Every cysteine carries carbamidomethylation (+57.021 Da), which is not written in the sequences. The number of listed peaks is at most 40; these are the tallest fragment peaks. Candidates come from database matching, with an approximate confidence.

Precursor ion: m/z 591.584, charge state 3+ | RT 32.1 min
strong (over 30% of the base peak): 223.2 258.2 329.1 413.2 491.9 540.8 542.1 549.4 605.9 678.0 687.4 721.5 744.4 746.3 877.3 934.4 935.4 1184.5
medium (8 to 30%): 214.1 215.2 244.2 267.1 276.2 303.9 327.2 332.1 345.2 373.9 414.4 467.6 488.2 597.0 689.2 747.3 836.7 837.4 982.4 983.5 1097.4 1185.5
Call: GGGCSGLSYGMGFEHEK (prob. 99%)
Matched intensity: 51%; Bonds covered: 11 of 16; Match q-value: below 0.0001; Measured neutral mass: 1771.730 Da; Order not fixed by the main ion series: G1-C4, G6-L7, E16-K17
Matched peaks: [(276.2, "y2"), (332.1, "b4"), (345.2, "y5++"), (373.9, "y6++"), (413.2, "y3"), (467.6, "y8++"), (542.1, "y4"), (549.4, "y9++"), (678.0, "y12++"), (689.2, "y5"), (721.5, "y13++"), (746.3, "y6"), (747.3, "y6 iso1"), (877.3, "y7"), (934.4, "y8"), (935.4, "y8 iso1"), (1097.4, "y9"), (1184.5, "y10"), (1185.5, "y10 iso1")]

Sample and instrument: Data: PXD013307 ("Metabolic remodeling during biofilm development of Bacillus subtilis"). The sample is from Bacillus subtilis subsp. subtilis NCIB 3610 = ATCC 6051 = DSM 10. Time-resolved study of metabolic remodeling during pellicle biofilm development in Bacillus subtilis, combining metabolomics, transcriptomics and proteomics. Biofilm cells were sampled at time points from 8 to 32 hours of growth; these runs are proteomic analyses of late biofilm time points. Conditions of this sample: strain: NCIB 3610; material: pellicle biofilm cells; time: 32 h. The digestion used trypsin. The spectra were recorded with HCD fragmentation. Fragment masses are of low resolution, good to about 0.5 m/z.